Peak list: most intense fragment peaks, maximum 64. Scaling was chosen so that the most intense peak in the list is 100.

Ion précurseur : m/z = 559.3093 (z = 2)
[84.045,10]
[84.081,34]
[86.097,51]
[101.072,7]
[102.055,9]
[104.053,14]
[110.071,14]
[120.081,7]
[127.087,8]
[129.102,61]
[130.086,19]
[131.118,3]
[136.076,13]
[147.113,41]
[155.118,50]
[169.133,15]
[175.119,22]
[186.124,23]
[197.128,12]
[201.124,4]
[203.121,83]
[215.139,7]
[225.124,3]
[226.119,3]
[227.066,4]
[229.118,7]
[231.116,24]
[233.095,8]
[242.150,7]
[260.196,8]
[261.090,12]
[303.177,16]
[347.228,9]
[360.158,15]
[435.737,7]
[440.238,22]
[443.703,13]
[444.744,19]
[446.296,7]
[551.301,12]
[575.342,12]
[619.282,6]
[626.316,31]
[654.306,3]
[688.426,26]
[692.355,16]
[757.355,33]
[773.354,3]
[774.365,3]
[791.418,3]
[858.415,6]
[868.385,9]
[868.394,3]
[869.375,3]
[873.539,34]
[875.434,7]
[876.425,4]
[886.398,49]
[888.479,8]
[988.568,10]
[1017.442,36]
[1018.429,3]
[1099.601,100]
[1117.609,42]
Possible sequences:
#1 EDGKLEVSLK (99%)
PTMs: none
Precursor mass error: +1.2 ppm
Explained intensity: 34%
Backbone bonds with an ion: 8 of 9
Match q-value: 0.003
Protein match: Peptidase M3A/M3B catalytic domain-containing protein (NEMVEDRAFT_v1g178888, A7RJZ8)
Assigned peaks:
* 84.045 = imm. E-H2O
* 84.081 = imm. K-NH3
* 86.097 = imm. L/I
* 102.055 = a1
* 129.102 = y1-H2O
* 130.086 = y1-NH3
* 147.113 = y1
* 227.066 = b2-H2O
* 260.196 = y2
* 347.228 = y3
* 446.296 = y4
* 575.342 = y5
* 654.306 = b6-H2O
* 688.426 = y6
* 858.415 = b8
* 873.539 = y8
* 988.568 = y9
* 1117.609 = p

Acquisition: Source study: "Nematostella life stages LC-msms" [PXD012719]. Organism of origin: Nematostella vectensis. Enzyme used for proteolysis: trypsin. The instrument in this experiment was Q Exactive. Fragments with a clear isotope pattern were recalculated as singly charged ions.